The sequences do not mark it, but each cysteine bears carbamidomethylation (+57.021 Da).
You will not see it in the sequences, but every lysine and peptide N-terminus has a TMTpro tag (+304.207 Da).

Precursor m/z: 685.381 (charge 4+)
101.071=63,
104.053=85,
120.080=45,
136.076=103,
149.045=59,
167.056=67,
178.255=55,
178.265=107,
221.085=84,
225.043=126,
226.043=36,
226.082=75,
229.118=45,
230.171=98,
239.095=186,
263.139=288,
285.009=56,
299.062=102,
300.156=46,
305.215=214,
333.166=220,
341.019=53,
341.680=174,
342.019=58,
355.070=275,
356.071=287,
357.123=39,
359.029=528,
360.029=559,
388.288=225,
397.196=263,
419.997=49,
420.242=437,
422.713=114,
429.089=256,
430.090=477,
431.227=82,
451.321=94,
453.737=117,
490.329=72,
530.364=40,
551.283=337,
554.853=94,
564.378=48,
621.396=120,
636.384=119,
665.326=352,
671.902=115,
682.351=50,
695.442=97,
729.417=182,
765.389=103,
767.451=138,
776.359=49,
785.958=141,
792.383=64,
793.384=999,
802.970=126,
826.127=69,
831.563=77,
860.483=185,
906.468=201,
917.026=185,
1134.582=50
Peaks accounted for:
263.139: y2 +PF
695.442: y3 +K
564.378: y4^2 +K
621.396: y5^2 +N
767.451: y7^2 +YE
802.970: y8^2 +A
860.483: y9^2 +D
917.026: y10^2 +L
420.242: b1 +D
551.283: b2 +M
665.326: b3 +N
793.384: b4 +Q
906.468: b5 +I
1134.582: b7 +LD
826.127: b13^3
776.359: b4-17
765.389: a4
300.156: int(LDA)
101.071: imm(Q)
104.053: imm(M)
120.080: imm(F)
136.076: imm(Y)
305.215: intact tag
Shortlist:
* DMNQILDAYENKKPF (confidence 0.99)
PTMs: only the fixed ones
Elemental formula: C105[13C]21H199N23[15N]6O35S
Monoisotopic mass: 2737.4931 Da
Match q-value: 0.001
From protein: Tryptophan--tRNA ligase, cytoplasmic (Wars1, P32921)
Protein positions: 146-160
Protein's organism: Mus musculus
Termini: one end was not made by the enzyme
Order not fixed by the main ion series: Y9-E10, P14-F15

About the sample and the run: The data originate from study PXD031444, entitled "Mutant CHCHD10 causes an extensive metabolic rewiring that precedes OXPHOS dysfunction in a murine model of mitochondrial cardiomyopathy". The sample under study is from Mus musculus. The sample: material: heart. Enzyme: trypsin. Mass spectrometer Orbitrap Fusion Lumos, fragmentation HCD.